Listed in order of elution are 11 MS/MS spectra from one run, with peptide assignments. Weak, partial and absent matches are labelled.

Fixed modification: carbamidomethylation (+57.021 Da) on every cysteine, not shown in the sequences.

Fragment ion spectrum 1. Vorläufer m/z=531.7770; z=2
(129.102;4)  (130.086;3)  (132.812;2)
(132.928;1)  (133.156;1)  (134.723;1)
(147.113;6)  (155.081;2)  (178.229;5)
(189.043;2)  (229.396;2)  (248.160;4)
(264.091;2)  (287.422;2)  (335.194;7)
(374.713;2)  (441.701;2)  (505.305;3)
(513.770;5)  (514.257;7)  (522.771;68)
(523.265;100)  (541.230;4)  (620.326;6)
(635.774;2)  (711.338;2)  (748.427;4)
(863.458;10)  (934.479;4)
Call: QADKN[Deamidated]GISTK - 99%
Modifications: deamidation on N5 | Elemental formula: C43H75N13O18 | Monoisotopic mass: 1061.5353 Da | Mass error: +3.9 ppm | Matched intensity: 87% | From protein: Complement C3 (C3, Q2UVX4) | Location: 779-788
Peak identities:
129.102 → y1-H2O
130.086 → y1-NH3
147.113 → y1
248.160 → y2
335.194 → y3
374.713 → y7^2
505.305 → y5
522.771 → prec-H2O^2
523.265 → prec-NH3^2
541.230 → b5-NH3
620.326 → y6
711.338 → b7-NH3
748.427 → y7
863.458 → y8
934.479 → y9

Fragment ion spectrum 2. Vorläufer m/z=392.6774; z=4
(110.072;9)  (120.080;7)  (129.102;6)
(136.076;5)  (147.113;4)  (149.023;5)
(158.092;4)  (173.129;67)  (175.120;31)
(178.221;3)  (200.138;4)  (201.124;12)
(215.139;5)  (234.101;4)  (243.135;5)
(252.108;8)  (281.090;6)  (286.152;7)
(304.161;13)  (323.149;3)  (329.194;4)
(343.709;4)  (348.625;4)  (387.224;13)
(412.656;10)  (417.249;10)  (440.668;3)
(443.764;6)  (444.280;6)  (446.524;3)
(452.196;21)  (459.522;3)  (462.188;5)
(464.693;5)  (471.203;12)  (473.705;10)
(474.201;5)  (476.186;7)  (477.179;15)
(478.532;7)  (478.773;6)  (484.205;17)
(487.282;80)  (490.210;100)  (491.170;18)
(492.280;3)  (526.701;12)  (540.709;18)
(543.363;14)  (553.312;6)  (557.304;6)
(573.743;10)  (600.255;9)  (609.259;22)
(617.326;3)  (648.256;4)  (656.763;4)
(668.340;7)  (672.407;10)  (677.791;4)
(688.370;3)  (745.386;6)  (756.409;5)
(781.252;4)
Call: VGGHAAEYGAEALER with a calcium ion in place of two protons (+37.947 Da) (unlocalised) - 90%
From protein: Hemoglobin subunit alpha (HBA, P01966) | Location: 18-32
Peak identities:
110.072 → imm. H
129.102 → a2
136.076 → imm. Y
158.092 → y1-NH3
175.120 → y1
215.139 → int. LE-CO
243.135 → int. LE
252.108 → int. GGH
286.152 → y2-H2O
304.161 → y2
323.149 → int. GGHA
417.249 → y3
440.668 → b9^2
452.196 → y12^3
471.203 → y13^3
476.186 → b10^2
490.210 → y14^3
540.709 → b11^2
573.743 → y10^2
600.255 → y11-H2O^2
609.259 → y11^2
617.326 → y5
677.791 → y12^2
688.370 → y6
745.386 → y7

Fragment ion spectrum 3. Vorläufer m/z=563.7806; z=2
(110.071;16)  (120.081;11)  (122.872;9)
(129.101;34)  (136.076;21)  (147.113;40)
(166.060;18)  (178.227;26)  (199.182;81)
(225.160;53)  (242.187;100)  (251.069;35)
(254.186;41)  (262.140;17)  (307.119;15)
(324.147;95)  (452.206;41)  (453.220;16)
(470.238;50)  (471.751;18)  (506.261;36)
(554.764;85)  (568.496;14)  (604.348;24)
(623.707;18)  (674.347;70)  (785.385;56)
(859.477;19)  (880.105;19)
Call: WHQPAPFDK at M+1 - 99%
Modifications: none | Elemental formula: C54H72N14O13 | Monoisotopic mass: 1124.5403 Da | Matched intensity: 51% | From protein: Reelin (Reln, Q60841) | Location: 2459-2467
Peak identities:
110.071 → imm. H
120.081 → imm. F
129.101 → y1-H2O
147.113 → y1
262.140 → y2
324.147 → b2
452.206 → b3
470.238 → y8^2
506.261 → y4
554.764 → prec-NH3^2
674.347 → y6
785.385 → y7-NH3

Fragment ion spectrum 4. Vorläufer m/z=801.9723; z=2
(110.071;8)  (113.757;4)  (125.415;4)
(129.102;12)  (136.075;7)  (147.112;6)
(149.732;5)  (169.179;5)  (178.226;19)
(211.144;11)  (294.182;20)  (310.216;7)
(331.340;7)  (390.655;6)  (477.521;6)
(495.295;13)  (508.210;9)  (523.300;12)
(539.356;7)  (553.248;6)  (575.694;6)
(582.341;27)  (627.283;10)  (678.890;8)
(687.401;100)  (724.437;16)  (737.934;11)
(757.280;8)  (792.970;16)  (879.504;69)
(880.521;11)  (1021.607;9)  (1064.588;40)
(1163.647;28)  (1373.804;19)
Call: KTPIVGQPSIPGGPVR - 90%
Modifications: none | Elemental formula: C72H123N21O20 | Monoisotopic mass: 1601.9253 Da | Mass error: +2.9 ppm | Matched intensity: 69% | From protein: Alpha-2-HS-glycoprotein (AHSG, P12763) | Location: 333-348
Peak identities:
211.144 → int. PI
310.216 → int. PIV
495.295 → int. PIVGQ
539.356 → b5
582.341 → y6
678.890 → y14-NH3^2
687.401 → y14^2
724.437 → b7
737.934 → y15^2
792.970 → prec-H2O^2
879.504 → y9
1021.607 → b10
1064.588 → y11
1163.647 → y12
1373.804 → y14

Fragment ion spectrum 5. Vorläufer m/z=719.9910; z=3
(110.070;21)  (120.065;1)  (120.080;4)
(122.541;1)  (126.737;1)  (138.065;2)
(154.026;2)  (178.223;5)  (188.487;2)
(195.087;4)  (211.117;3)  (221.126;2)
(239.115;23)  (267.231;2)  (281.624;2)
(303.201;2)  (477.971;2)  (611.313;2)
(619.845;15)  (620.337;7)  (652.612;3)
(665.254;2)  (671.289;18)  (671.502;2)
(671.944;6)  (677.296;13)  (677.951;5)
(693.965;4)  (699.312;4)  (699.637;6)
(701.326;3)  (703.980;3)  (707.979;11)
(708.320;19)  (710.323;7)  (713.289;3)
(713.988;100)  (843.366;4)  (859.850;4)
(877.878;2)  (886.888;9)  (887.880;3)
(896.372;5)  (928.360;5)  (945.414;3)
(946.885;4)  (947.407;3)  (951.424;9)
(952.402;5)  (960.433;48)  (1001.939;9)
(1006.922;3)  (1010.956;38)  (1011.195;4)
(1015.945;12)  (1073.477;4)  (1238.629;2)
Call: no peptide assigned

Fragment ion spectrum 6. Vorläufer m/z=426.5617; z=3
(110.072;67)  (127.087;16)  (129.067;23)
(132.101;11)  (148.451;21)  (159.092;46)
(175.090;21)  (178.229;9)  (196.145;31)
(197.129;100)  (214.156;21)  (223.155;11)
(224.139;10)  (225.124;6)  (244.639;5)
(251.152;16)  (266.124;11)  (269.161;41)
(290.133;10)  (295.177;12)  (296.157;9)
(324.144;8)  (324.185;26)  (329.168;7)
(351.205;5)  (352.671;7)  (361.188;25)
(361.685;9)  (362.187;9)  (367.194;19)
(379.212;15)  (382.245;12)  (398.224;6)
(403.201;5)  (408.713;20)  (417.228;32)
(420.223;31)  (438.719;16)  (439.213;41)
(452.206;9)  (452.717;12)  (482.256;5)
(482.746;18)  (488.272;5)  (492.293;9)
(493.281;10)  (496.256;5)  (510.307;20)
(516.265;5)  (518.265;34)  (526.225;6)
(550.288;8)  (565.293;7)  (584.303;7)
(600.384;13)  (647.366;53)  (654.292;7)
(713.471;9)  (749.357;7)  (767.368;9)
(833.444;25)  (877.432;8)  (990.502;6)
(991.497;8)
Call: QIAMWHQLHL at M+1 - 99%
Modifications: none | Elemental formula: C59H89N17O13S | Monoisotopic mass: 1275.6546 Da | Matched intensity: 59% | From protein: Synaptotagmin-13 (Syt13, Q9EQT6) | Location: 417-426
Peak identities:
110.072 → imm. H
132.101 → y1
159.092 → imm. W
214.156 → a2
224.139 → b2-H2O
225.124 → b2-NH3
251.152 → y2-H2O
266.124 → int. HQ
269.161 → y2
295.177 → b3-H2O
324.144 → int. WH
324.185 → y5^2
379.212 → int. HQL
382.245 → y3
408.713 → y6-NH3^2
417.228 → y6^2
420.223 → prec-H2O^3
439.213 → b7-H2O^2
452.206 → int. WHQ
482.746 → y7^2
492.293 → y4-H2O
493.281 → y4-NH3
510.307 → y4
518.265 → y8^2
526.225 → int. AMWH
565.293 → int. WHQL
647.366 → y5
749.357 → b6-H2O
767.368 → b6
833.444 → y6
990.502 → b8-H2O
991.497 → b8-H2O iso1

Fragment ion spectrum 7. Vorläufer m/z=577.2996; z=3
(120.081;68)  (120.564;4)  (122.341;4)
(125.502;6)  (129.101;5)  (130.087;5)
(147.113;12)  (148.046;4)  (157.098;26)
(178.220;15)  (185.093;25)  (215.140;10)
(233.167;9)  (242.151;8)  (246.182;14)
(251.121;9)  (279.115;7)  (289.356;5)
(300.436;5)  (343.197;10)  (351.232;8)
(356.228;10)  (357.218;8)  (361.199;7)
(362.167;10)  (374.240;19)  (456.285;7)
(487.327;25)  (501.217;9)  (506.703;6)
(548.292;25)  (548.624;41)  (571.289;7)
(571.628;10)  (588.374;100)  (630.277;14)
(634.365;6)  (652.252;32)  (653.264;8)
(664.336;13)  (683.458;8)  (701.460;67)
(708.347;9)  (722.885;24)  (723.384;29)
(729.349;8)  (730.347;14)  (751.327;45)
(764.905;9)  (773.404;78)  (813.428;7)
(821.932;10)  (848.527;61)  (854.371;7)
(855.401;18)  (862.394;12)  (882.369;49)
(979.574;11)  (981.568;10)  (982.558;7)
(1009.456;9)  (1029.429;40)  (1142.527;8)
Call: SPTSQEVMFLTIQVK, carrying a sodium ion in place of a proton (+21.982 Da) at an undetermined site - 90%
From protein: Alpha-2-macroglobulin (A2M, Q7SIH1) | Location: 94-108
Peak identities:
120.081 → imm. F
129.101 → y1-H2O
130.087 → y1-NH3
147.113 → y1
157.098 → a2
185.093 → b2
215.140 → int. LT
242.151 → int. IQ
246.182 → y2
343.197 → int. TIQ
351.232 → y6^2
356.228 → y3-H2O
357.218 → y3-NH3
374.240 → y3
456.285 → int. LTIQ
487.327 → y4
548.292 → y14^3
548.624 → y14^3 iso1
571.289 → prec-H2O^3
571.628 → prec-NH3^3
588.374 → y5
652.252 → b6
683.458 → y6-H2O
701.460 → y6
722.885 → y12^2
723.384 → y12^2 iso1
751.327 → b7
773.404 → y13^2
813.428 → y14-NH3^2
821.932 → y14^2
848.527 → y7
854.371 → a8
882.369 → b8
979.574 → y8
1029.429 → b9
1142.527 → b10

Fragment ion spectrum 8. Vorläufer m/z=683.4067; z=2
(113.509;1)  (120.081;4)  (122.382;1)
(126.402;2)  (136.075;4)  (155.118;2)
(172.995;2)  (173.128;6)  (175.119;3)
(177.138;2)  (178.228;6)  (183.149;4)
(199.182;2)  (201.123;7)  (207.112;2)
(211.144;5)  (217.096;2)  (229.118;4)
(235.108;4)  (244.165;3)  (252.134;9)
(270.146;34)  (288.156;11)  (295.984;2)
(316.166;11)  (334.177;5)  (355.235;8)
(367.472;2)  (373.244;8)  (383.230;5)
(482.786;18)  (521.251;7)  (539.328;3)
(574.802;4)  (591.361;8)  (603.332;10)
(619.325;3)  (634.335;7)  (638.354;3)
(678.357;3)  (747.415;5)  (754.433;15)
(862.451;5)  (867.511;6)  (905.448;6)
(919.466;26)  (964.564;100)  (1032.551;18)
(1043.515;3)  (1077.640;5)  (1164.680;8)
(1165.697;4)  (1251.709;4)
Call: LSSLPLYGVLFR at M+1 - 99%
Modifications: none | Elemental formula: C66H105N15O16 | Monoisotopic mass: 1363.7864 Da | Matched intensity: 59% | From protein: Extracellular matrix organizing protein FRAS1 (Fras1, Q80T14) | Location: 1754-1765
Peak identities:
120.081 → imm. F
136.075 → imm. Y
173.128 → a2
175.119 → y1
183.149 → int. LP-CO
201.123 → b2
211.144 → int. LP
270.146 → b3-H2O
288.156 → b3
334.177 → int. LYG
383.230 → b4-H2O
482.786 → y8^2
539.328 → y9^2
591.361 → y5
754.433 → y6
867.511 → y7
964.564 → y8
1077.640 → y9
1164.680 → y10
1251.709 → y11

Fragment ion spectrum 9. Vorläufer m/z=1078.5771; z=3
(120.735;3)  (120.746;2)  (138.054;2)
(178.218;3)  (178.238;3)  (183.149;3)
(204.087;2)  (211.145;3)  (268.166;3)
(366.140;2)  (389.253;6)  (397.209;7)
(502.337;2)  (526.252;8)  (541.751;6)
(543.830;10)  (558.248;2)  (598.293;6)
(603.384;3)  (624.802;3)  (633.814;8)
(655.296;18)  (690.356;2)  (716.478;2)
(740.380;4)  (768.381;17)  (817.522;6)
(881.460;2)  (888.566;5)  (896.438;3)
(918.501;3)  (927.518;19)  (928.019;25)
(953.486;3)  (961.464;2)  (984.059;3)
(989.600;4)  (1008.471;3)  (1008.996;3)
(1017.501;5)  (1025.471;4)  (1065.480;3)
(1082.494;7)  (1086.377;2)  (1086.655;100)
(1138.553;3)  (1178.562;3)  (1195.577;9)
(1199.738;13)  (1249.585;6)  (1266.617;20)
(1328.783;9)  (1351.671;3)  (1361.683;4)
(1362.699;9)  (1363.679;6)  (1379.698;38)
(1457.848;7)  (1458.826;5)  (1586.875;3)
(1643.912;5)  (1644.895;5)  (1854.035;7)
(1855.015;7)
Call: QLHTTWEEGLALPLGEEELPTATLTLTLR at M+1 - 99%
Modifications: none | Elemental formula: C145H234N36O47 | Monoisotopic mass: 3231.7027 Da | Matched intensity: 80% | From protein: Synaptotagmin-13 (Syt13, Q9EQT6) | Location: 216-244
Peak identities:
183.149 → int. LP-CO
211.145 → int. LP
268.166 → int. PLG
389.253 → y3
397.209 → int. PLGE
502.337 → y4
526.252 → int. PLGEE
541.751 → b9^2
543.830 → y10^2
598.293 → b10^2
603.384 → y5
624.802 → b11-H2O^2
633.814 → b11^2
655.296 → int. PLGEEE
690.356 → b12^2
716.478 → y6
817.522 → y7
888.566 → y8
896.438 → b7
918.501 → y17-H2O^2
927.518 → y17^2
928.019 → y17^2 iso1
984.059 → y18^2
989.600 → y9
1008.996 → b18-NH3^2
1017.501 → b18^2
1025.471 → b8
1065.480 → b9-NH3
1082.494 → b9
1086.655 → y10
1178.562 → b10-NH3
1195.577 → b10
1199.738 → y11
1249.585 → b11-NH3
1266.617 → b11
1328.783 → y12
1361.683 → b12-H2O
1379.698 → b12
1586.875 → y14
1643.912 → y15
1854.035 → y17

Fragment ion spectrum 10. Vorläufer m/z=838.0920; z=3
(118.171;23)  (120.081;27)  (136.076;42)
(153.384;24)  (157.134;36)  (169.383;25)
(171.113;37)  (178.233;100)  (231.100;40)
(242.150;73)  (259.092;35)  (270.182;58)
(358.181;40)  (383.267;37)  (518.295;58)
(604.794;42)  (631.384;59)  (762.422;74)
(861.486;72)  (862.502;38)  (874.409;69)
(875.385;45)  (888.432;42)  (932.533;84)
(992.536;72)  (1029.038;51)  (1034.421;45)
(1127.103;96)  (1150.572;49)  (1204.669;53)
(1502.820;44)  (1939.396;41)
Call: EEPVTMTHPGTGDIIAVMITELR at M+2 - 90%
Modifications: none | Elemental formula: C108H180N28O36S2 | Monoisotopic mass: 2509.2556 Da | Matched intensity: 26% | From protein: E3 ubiquitin-protein ligase RNF130 (Rnf130, Q8VEM1) | Location: 139-161
Peak identities:
231.100 → a2
259.092 → b2
518.295 → y4
631.384 → y5
762.422 → y6
861.486 → y7
932.533 → y8

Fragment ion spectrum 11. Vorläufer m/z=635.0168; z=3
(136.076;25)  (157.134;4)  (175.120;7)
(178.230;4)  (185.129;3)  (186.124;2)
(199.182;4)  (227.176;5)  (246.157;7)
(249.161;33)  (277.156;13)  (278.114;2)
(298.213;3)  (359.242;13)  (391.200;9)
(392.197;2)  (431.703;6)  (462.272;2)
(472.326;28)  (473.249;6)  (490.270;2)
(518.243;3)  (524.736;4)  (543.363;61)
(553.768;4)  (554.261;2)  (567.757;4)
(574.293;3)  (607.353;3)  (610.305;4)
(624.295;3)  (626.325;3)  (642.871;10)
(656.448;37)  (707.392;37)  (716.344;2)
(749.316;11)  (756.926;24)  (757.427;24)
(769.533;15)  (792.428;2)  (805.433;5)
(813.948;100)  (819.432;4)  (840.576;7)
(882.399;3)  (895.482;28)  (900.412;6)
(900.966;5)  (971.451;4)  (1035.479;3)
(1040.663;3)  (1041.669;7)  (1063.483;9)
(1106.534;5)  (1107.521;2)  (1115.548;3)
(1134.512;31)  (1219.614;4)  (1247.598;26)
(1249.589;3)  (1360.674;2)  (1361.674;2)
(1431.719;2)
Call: unknown

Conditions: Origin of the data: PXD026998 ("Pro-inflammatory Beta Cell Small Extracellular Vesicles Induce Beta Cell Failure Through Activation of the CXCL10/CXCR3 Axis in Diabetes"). The sample is from Mus musculus. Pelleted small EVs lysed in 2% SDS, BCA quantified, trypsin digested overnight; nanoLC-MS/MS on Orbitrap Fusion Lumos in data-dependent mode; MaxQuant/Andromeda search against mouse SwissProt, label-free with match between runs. Sample details: strain: MIN6; material: small extracellular vesicles from beta cells. Digestion enzyme: trypsin. The instrument was Orbitrap Fusion Lumos, and the fragmentation method was HCD.